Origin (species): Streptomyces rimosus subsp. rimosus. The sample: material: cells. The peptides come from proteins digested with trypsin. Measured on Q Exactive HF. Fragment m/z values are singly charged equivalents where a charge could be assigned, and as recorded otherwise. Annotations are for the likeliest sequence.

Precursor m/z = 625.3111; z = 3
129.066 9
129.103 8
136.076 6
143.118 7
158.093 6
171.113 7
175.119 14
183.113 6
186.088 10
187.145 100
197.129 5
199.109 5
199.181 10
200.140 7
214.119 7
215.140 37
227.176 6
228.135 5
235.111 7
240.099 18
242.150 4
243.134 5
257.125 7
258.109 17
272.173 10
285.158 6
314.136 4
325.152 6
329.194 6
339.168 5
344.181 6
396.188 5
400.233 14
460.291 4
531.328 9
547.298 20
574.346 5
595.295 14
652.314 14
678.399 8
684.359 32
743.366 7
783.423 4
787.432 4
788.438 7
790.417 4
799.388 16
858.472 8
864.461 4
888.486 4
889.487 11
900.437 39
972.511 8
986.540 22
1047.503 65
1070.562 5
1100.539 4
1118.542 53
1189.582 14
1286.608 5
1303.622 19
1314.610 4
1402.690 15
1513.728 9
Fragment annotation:
mz,ion
175.119,y1
272.173,y2
400.233,y4
547.298,y5
684.359,y6
799.388,y7
900.437,y8
1047.503,y9
1118.542,y10
1189.582,y11
595.295,y11²⁺
1303.622,y12
652.314,y12²⁺
1402.690,y13
215.140,b2
344.181,b3
158.093,y1-NH3
1100.539,y10-H2O
197.129,b2-H2O
187.145,a2
129.066,int(GA)
186.088,int(NA)
200.140,int(QV-CO)
214.119,int(VN)
228.135,int(QV)
240.099,int(EQ-H2O)
243.134,int(LE)
257.125,int(NAA)
258.109,int(EQ)
285.158,int(VNA)
Assignment: TLEQVNAAFTDHFGAPR (99%)
PTMs: none
Mass error: -0.2 ppm
Cleavages seen: 14 of 16
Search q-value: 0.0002
Order not shown by the fragments: T1-L2, G14-A15